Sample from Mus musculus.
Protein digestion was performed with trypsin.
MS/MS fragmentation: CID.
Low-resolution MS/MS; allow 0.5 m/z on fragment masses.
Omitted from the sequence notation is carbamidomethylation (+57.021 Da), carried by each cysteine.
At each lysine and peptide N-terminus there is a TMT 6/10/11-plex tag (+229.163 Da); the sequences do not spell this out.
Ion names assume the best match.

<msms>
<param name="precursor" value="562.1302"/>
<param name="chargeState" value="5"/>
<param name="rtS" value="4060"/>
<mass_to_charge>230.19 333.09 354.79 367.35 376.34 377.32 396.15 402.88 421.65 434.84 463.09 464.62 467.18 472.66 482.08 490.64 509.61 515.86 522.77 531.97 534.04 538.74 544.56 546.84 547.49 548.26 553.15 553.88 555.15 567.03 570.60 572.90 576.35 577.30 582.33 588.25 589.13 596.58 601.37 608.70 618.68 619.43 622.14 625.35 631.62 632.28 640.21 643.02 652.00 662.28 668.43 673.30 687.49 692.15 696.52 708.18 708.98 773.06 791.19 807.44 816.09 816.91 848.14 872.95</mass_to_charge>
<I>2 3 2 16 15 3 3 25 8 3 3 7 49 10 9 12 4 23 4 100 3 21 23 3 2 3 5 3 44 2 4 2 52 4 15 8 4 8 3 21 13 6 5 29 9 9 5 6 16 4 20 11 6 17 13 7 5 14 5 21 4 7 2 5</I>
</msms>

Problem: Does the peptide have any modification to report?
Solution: No, none to report.

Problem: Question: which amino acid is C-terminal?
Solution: Lysine, written K.

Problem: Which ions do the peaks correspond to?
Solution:
* 376.34 = y1
* 367.35 = y2 2+
* 402.88 = y3 2+
* 467.18 = y4 2+
* 531.97 = y5 2+
* 696.52 = y8 2+
* 555.15 = y11 3+
* 652.00 = b8 2+
* 773.06 = b10 2+
* 872.95 = b12 2+
* 668.43 = b2-H2O
* 807.44 = b11-H2O 2+
* 377.32 = y1 M+1

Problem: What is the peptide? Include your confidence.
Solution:
  KVDDDLGTIESLEEAKK	99%

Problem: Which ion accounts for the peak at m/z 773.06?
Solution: What appears at m/z 773.06 is b10 2+, namely the first 10 residues (KVDDDLGTIE), charge 2+.

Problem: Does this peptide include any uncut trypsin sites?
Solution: The missed-cleavage count is 2, with no cut after K1 and K16.